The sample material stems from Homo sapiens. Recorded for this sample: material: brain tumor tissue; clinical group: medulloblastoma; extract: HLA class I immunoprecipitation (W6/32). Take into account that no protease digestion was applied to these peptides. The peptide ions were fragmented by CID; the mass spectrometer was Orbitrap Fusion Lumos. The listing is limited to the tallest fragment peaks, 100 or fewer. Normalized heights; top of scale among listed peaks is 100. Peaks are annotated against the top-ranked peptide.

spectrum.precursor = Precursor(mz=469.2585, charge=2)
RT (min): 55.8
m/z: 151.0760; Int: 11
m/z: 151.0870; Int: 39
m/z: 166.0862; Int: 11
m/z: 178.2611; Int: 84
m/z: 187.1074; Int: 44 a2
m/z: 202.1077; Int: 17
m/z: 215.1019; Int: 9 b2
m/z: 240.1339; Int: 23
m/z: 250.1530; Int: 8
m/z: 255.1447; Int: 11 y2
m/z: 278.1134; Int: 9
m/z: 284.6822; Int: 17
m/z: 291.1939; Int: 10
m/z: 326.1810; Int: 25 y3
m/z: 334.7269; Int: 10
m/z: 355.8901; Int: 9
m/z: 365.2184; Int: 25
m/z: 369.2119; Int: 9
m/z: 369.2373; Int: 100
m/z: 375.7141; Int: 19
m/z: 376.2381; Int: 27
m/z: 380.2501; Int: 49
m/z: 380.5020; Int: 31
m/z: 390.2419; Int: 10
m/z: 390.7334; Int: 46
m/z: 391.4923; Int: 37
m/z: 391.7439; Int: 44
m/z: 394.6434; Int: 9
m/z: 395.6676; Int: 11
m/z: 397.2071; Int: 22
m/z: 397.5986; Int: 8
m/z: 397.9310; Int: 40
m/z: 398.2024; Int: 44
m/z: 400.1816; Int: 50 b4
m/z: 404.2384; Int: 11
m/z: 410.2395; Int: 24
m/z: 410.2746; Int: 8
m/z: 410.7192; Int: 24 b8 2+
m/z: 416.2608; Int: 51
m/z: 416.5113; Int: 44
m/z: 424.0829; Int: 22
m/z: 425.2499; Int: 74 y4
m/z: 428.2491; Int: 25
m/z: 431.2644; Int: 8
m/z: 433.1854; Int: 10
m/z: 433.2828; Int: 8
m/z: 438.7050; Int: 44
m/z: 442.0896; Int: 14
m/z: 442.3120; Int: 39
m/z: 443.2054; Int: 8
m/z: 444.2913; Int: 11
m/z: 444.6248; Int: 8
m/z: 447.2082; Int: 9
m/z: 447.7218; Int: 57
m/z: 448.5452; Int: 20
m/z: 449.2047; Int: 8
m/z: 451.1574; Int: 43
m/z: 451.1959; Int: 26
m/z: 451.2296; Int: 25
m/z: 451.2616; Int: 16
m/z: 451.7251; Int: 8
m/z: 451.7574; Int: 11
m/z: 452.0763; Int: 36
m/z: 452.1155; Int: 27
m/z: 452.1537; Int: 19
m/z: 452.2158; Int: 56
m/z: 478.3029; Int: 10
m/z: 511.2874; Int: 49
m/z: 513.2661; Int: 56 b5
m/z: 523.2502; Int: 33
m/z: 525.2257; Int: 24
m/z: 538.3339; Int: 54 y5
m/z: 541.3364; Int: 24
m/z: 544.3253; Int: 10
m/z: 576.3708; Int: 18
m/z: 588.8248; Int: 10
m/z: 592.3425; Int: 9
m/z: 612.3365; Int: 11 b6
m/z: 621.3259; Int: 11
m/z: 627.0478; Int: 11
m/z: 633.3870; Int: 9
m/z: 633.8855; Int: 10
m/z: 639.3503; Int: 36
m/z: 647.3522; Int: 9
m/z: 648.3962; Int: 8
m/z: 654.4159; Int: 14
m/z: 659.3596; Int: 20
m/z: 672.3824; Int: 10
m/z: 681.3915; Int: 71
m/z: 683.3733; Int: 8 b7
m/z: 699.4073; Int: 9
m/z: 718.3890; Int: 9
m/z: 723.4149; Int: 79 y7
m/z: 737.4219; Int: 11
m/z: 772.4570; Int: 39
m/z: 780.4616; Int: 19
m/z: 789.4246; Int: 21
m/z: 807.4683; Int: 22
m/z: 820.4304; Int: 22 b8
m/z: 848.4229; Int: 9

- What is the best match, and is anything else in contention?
  #1 DVNAIVAHV 99%

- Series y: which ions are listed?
  y2, y3, y4, y5 and y7.